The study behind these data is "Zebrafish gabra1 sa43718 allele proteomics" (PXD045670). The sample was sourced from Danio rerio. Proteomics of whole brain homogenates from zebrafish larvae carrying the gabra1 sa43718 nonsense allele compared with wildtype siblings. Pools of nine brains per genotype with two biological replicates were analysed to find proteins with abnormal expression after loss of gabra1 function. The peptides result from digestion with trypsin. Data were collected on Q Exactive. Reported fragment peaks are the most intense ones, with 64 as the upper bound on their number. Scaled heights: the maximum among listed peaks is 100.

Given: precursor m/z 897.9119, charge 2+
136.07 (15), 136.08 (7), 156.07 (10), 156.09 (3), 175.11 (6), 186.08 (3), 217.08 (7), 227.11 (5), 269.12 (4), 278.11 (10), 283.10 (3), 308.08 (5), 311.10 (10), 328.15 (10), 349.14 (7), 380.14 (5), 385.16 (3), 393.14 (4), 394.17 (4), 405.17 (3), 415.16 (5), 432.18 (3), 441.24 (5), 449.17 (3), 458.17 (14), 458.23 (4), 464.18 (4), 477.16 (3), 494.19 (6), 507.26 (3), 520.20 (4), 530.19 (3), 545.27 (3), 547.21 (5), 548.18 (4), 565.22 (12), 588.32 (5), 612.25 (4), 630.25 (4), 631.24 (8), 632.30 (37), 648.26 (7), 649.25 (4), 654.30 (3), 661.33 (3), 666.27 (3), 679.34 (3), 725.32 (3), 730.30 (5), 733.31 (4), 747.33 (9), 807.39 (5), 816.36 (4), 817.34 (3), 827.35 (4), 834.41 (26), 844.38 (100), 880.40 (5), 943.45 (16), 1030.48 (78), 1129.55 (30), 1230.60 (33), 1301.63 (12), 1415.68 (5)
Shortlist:
  TDYNATVSVPDSSGPER [99%]
Molecular formula: C74H115N21O31 | Calculated monoisotopic mass: 1793.8068 Da | Mass error: +1.4 ppm | Cleavages seen: 11 of 16 | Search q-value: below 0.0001 | Protein match: Heterogeneous nuclear ribonucleoprotein K (hnrnpk, F1QWB4) | Precursor neutral mass: 1793.809 Da
Identified fragments:
393.14  int. DYN
458.23  y4+
464.18  int. DYNA
477.16  b4-NH3+
494.19  b4+
545.27  y5+
547.21  b5-H2O+
565.22  b5+
632.30  y6+
648.26  b6-H2O+
649.25  b6-NH3+
666.27  b6+
730.30  y7-NH3+
747.33  y7+
827.35  y8-NH3+
844.38  y8+
943.45  y9+
1030.48  y10+
1129.55  y11+
1230.60  y12+
1301.63  y13+
1415.68  y14+